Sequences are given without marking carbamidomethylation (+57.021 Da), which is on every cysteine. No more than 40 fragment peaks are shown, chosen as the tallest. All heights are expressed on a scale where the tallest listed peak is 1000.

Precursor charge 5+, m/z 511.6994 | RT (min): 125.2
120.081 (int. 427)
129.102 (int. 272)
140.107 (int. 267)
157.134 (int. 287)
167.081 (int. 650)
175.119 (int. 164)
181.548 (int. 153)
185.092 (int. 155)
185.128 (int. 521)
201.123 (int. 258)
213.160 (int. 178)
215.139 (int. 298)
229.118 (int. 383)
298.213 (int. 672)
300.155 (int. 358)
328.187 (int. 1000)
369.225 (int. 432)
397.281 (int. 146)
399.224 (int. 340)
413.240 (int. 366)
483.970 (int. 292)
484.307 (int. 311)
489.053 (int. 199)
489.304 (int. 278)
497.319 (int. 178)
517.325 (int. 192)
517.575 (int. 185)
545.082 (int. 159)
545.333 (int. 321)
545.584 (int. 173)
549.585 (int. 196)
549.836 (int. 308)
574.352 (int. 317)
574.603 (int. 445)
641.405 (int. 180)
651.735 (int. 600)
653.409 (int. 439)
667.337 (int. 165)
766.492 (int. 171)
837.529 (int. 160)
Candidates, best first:
- EMVELPLRHPALFK(+56.03)AIGVKPPR [0.35]
Marked peaks:
120.081 (int. 427) = imm F
129.102 (int. 272) = unassigned
140.107 (int. 267) = unassigned
157.134 (int. 287) = unassigned
167.081 (int. 650) = unassigned
175.119 (int. 164) = y1
181.548 (int. 153) = unassigned
185.092 (int. 155) = unassigned
185.128 (int. 521) = unassigned
201.123 (int. 258) = unassigned
213.160 (int. 178) = unassigned
215.139 (int. 298) = unassigned
229.118 (int. 383) = unassigned
298.213 (int. 672) = unassigned
300.155 (int. 358) = unassigned
328.187 (int. 1000) = unassigned
369.225 (int. 432) = y3
397.281 (int. 146) = unassigned
399.224 (int. 340) = unassigned
413.240 (int. 366) = unassigned
483.970 (int. 292) = y13(3+)
484.307 (int. 311) = y13(3+) M+1
489.053 (int. 199) = unassigned
489.304 (int. 278) = unassigned
497.319 (int. 178) = y4
517.325 (int. 192) = unassigned
517.575 (int. 185) = unassigned
545.082 (int. 159) = unassigned
545.333 (int. 321) = unassigned
545.584 (int. 173) = unassigned
549.585 (int. 196) = unassigned
549.836 (int. 308) = unassigned
574.352 (int. 317) = unassigned
574.603 (int. 445) = unassigned
641.405 (int. 180) = y11(2+)
651.735 (int. 600) = y17(3+)
653.409 (int. 439) = y6
667.337 (int. 165) = unassigned
766.492 (int. 171) = y7
837.529 (int. 160) = y8

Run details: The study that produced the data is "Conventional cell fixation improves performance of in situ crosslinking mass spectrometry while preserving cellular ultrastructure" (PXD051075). The study's record names Escherichia coli and Homo sapiens. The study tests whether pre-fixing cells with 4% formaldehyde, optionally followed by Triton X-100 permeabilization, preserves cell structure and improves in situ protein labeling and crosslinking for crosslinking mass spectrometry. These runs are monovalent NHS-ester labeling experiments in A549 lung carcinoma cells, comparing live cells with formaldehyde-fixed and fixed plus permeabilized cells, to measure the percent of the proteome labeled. Experimental condition: strain: A549; material: cells; treatment: no fixation; dose: 1 mM labeling reagent; time: 30 min labeling; medium: Ham's F-12K with 10% FBS. The peptides come from proteins digested with trypsin. The peptide ions were fragmented by HCD; the mass spectrometer was Orbitrap Eclipse.